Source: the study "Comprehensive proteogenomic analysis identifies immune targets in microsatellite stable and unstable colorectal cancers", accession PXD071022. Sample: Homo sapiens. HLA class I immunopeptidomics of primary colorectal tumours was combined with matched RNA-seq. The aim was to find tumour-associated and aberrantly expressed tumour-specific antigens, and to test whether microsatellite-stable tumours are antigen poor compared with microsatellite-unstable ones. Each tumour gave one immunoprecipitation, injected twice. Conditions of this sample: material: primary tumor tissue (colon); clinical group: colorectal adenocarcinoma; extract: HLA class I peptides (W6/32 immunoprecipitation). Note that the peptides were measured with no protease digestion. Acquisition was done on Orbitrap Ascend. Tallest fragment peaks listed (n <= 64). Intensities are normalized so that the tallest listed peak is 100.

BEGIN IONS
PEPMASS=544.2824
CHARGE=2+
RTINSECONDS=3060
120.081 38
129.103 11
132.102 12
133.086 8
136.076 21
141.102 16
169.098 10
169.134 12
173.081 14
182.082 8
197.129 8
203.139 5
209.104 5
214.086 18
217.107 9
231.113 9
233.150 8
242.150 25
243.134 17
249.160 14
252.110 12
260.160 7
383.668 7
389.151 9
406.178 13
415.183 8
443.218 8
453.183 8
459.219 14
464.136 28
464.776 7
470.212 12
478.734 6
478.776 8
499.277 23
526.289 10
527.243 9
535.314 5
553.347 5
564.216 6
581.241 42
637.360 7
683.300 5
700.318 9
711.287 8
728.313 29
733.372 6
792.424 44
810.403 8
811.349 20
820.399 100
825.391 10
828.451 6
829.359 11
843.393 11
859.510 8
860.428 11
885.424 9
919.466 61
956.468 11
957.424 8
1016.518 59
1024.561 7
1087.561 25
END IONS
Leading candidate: APVSERMNAL (0.99)
Chemical formula: C45H78N14O15S | Calculated mass: 1086.5492 Da | Precursor error: +1.0 ppm | Matched intensity: 33% | Protein match: Transmembrane protein 35B (TMEM35B, Q8NCS4) | Organism: Homo sapiens | Observed mass: 1086.550 Da
Peak annotations:
* 132.102 = y1
* 203.139 = y2
* 733.372 = y6
* 820.399 = y7
* 919.466 = y8
* 1016.518 = y9
* 169.098 = b2
* 885.424 = b8
* 443.218 = b8++
* 956.468 = b9
* 478.734 = b9++
* 141.102 = a2
* 1087.561 = p
Likely interfering peptide: NHSNQFTQL (2+), giving b2 252.110, y2 260.160, b4 453.183, b5 581.241, b6 728.313, b7 829.359, b8 957.424